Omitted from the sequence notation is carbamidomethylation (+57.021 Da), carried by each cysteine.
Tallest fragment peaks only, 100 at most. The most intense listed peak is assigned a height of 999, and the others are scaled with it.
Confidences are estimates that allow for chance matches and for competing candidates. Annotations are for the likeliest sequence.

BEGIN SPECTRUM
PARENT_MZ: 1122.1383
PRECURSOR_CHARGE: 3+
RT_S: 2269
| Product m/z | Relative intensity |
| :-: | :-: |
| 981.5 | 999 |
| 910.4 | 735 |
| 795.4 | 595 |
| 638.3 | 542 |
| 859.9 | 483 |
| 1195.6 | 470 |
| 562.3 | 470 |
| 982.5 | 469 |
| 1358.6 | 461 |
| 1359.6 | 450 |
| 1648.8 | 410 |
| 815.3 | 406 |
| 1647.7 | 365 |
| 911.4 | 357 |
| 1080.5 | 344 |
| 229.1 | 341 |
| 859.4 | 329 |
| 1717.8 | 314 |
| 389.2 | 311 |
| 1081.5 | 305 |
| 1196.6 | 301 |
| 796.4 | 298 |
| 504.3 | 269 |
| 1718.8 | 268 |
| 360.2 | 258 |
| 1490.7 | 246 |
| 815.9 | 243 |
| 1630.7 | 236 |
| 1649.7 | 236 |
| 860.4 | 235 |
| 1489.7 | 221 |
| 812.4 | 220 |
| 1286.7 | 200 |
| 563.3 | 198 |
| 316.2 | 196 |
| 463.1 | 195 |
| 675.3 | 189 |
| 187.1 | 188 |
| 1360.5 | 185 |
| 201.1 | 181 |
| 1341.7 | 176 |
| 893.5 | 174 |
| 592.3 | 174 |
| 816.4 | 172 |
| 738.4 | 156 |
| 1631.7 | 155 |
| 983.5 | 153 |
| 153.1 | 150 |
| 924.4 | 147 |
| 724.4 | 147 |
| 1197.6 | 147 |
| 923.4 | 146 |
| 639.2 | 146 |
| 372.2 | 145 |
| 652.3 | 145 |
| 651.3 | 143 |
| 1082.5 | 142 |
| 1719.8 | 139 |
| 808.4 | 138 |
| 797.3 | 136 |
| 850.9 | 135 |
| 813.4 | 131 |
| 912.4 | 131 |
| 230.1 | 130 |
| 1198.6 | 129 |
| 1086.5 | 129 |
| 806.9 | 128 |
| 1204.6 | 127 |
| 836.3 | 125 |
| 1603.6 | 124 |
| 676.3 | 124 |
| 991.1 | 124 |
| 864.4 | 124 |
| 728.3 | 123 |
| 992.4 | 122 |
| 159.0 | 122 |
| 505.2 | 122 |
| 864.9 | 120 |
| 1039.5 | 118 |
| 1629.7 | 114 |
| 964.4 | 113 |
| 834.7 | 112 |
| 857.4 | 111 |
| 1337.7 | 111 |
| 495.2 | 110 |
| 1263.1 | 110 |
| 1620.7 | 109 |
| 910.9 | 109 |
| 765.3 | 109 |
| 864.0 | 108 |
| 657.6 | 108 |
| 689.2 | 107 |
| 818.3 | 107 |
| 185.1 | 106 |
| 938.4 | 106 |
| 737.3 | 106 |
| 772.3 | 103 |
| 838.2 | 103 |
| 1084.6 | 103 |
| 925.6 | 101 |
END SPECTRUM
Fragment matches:
- b2, 187.1
- b3, 316.2
- y3, 389.2
- b4, 463.1
- y4, 504.3
- y4 M+1, 505.2
- b5, 562.3
- b5 M+1, 563.3
- y5, 651.3
- b6, 675.3
- y6, 738.4
- y7, 795.4
- y7 M+1, 796.4
- b7, 812.4
- b7 M+1, 813.4
- b14-H2O^2, 815.3
- y15^2, 859.4
- b15-H2O^2, 864.0
- y8, 910.4
- b16^2, 938.4
- y9, 981.5
- y9 M+1, 982.5
- y10, 1080.5
- y11, 1195.6
- y11 M+1, 1196.6
- y12, 1358.6
- y12 M+1, 1359.6
- y13, 1489.7
- y13 M+1, 1490.7
- y14, 1620.7
- b14, 1647.7
- b14 M+1, 1648.8
- y15, 1717.8
- y15 M+1, 1718.8
Shortlist:
* DAEFVIHPECSCTTPMMYDVADGSFDNQK	0.99
PTMs: only the fixed ones | Elemental formula: C142H210N36O51S4 | Calculated mass: 3363.3829 Da | Mass error: +3.0 ppm | Explained intensity: 50% | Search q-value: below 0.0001 | Protein's organism: Nitrosopumilus maritimus | Measured neutral mass: 3363.393 Da

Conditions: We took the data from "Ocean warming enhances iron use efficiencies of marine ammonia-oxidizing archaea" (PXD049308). Source organism: Nitrosopumilus maritimus SCM1. Experimental condition: strain: SCM1; material: whole cells; medium: trace metal clean medium with 1 mM ammonia. Proteins were subjected to digestion with trypsin. Instrument | Orbitrap Fusion. MS2 resolution: low (0.5 m/z tolerance).